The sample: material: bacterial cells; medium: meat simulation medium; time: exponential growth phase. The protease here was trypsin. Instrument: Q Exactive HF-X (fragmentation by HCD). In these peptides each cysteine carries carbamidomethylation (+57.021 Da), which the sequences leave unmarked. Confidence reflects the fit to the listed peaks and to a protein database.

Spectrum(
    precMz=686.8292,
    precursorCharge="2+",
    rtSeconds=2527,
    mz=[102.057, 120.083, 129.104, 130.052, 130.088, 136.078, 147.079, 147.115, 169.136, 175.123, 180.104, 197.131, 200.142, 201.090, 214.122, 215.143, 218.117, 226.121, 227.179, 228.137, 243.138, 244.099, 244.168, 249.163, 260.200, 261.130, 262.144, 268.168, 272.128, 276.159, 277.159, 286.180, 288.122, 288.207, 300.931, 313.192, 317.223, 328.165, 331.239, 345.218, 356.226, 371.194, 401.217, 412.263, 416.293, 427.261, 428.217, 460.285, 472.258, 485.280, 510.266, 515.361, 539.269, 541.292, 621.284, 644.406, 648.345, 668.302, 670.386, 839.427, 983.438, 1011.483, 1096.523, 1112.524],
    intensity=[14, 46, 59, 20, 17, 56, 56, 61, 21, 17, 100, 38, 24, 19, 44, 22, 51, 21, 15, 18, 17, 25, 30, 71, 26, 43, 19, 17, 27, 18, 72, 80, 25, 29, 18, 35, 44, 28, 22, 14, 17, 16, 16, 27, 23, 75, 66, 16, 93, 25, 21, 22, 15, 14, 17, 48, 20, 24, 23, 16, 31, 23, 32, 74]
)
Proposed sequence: LM[+15.9949]TGDSLEFTDK
Estimated probability: 90%
Modifications: oxidation on M2
Chemical formula: C58H93N13O23S
Monoisotopic mass: 1371.6228 Da
Mass error: +15.3 ppm
Cleavages seen: 6 of 11
From protein: Transcription termination factor Rho (rho, A0AAW9JQD7)
Location: 386-397
Fragment assignments: [(102.057, "E immonium"), (120.083, "F immonium"), (129.104, "y1-H2O"), (130.088, "y1-NH3"), (147.115, "y1"), (197.131, "b2-CH4SO"), (261.130, "b2"), (262.144, "y2"), (510.266, "y4"), (621.284, "y11-H2O^2+"), (839.427, "y7"), (1011.483, "y9"), (1112.524, "y10")]